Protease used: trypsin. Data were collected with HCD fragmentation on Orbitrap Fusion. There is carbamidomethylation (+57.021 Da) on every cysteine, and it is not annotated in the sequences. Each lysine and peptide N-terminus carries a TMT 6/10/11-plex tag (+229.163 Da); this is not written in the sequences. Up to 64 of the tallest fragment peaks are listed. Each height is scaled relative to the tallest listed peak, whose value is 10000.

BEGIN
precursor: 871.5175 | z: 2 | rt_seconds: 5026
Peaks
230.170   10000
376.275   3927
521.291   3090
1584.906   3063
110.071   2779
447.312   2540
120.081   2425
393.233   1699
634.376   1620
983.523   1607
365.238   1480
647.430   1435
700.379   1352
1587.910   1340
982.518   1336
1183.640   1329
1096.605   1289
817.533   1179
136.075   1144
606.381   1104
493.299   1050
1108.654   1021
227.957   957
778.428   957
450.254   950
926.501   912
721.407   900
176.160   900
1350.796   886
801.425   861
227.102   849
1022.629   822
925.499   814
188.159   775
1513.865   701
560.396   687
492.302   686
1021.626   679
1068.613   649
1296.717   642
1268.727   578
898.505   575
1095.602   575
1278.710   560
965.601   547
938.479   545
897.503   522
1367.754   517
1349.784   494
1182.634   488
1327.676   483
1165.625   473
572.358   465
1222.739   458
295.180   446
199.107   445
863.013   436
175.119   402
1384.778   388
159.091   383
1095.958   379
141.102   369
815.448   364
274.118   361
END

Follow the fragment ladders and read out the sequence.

The precursor at m/z 871.5175 with charge 2+ has a neutral mass of 1741.020 Da.

y series read C-terminus first; origin at water plus a proton (19.018):
y1 376.275: +357.257 = K(+229.16)
y2 447.312: +71.037 = A
y3 560.396: +113.084 = L/I
y4 647.430: +87.034 = S
y6 817.533: +170.103 = a mass that would fit A + V, or G + L/I
y8 1021.626: +204.093 = a mass that would fit F + G
y9 1108.654: +87.028 = S
Remainder from the last y ion to MH+: 633.37 = a gap of unknown composition

b series, reading in from the N-terminus, initial value a proton (1.007):
b1 393.233: +392.226 = Y with the terminal +229.16
b2 450.254: +57.021 = G
b3 521.291: +71.037 = A
b4 634.376: +113.085 = L/I
b5 721.407: +87.031 = S
b6 778.428: +57.021 = G
b7 925.499: +147.071 = F
b8 982.518: +57.019 = G
b9 1095.602: +113.084 = L/I
b10 1182.634: +87.032 = S
How far from the last b ion to MH+ minus water? 541.38 = a gap of unknown composition

The spectrum is assigned to YGALSGFGLSLAK, calculated mass 1741.018 Da. The steps do not tell L from I, so the letters chosen there are not shown by the ladders.

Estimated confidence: almost certain, 99%
Assignments: intact tag = 230.17, y1 = 376.28, b3 = 521.29, y2 = 447.31, Imm-F = 120.08, b1 = 393.23, b4 = 634.38, b8 iso1 = 983.52, a1 = 365.24, y4 = 647.43, b8 = 982.52, y6 = 817.53, Imm-Y = 136.08, a4 = 606.38, a3 = 493.30, y9 = 1108.65, b6 = 778.43, b2 = 450.25, b7 iso1 = 926.50, b5 = 721.41, y8 iso1 = 1022.63, b7 = 925.50, y3 = 560.40, y8 = 1021.63, a7 iso1 = 898.51, b9 = 1095.60, a7 = 897.50, b10 = 1182.63